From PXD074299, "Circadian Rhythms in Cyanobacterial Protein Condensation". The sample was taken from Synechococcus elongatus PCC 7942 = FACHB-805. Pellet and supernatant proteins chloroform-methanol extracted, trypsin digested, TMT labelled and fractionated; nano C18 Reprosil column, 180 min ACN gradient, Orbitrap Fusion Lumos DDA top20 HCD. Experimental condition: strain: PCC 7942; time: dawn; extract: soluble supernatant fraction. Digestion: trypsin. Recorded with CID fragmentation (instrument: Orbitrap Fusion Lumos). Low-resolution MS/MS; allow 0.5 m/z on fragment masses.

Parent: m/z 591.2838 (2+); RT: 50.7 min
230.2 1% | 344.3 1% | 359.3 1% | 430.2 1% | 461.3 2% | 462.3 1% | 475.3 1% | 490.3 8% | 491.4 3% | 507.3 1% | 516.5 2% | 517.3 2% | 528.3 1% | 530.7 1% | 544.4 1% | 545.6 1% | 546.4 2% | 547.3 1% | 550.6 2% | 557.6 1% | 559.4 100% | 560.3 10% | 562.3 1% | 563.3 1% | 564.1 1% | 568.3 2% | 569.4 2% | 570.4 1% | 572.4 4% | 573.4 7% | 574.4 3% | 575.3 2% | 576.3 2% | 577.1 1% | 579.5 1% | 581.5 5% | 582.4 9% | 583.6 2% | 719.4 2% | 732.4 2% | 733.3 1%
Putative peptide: (+229.16)-MNQEM(+15.99)QR (0.70) or (+229.16)-M(+15.99)NQEMQR (0.20)
The peaks do not settle the modification site.
From protein: Ferredoxin--NADP reductase (Synpcc7942_0978, Q31PL1) | Position in protein: 54-60 | Taxon: Synechococcus elongatus
What each peak is, assuming the first:
* 582.4 = prec-18^2+